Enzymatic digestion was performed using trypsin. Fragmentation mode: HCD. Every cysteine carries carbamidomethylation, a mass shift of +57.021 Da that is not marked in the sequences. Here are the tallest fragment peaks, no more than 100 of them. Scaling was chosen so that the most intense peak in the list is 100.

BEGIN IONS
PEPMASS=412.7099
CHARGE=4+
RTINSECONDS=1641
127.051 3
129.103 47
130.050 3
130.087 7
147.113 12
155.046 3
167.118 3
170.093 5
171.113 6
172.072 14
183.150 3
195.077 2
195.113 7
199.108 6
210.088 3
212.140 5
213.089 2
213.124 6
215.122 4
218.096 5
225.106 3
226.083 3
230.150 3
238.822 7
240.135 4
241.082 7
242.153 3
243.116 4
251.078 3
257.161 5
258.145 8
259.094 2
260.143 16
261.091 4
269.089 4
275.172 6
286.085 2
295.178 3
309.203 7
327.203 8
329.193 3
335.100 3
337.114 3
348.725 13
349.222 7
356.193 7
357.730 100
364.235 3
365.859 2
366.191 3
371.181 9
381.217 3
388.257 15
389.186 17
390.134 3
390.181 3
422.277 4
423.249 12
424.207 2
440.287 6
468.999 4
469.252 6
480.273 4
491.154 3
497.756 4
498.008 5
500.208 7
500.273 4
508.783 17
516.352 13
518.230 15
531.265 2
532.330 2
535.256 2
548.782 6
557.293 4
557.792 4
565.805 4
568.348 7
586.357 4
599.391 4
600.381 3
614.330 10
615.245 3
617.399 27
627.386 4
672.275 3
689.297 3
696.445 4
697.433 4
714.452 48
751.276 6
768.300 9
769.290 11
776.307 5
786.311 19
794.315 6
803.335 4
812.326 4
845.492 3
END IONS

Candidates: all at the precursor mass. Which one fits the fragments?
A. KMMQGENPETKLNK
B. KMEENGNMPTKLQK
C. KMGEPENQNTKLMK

Candidate B, KMEENGNMPTKLQK. Ion types: b and y; matched: 2 for A, 19 for B and 2 for C.

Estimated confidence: near certain
Fragment annotation: 129.103: y1-H2O, 130.087: y1-NH3, 147.113: y1, 171.113: int. PT-CO, 172.072: int. NG, 199.108: int. PT, 212.140: int. TK-H2O, 230.150: int. TK, 238.822: y6^3, 241.082: int. EE-H2O, 243.116: b2-NH3, 257.161: y2-H2O, 258.145: y2-NH3, 259.094: int. EE, 260.143: b2, 261.091: int. ME, 275.172: y2, 309.203: y5^2, 327.203: int. PTK, 348.725: y6-H2O^2, 357.730: y6^2, 388.257: y3, 389.186: b3, 390.134: int. MEE, 423.249: y7^2, 440.287: int. PTKL, 480.273: y8^2, 500.273: y9-NH3^2, 508.783: y9^2, 516.352: y4, 518.230: b4, 557.293: y10-NH3^2, 557.792: y10-NH3^2 M+1, 565.805: y10^2, 568.348: int. PTKLQ, 599.391: y5-H2O, 615.245: b5-NH3, 617.399: y5, 689.297: b6, 696.445: y6-H2O, 697.433: y6-NH3, 714.452: y6, 786.311: b7-NH3, 803.335: b7, 845.492: y7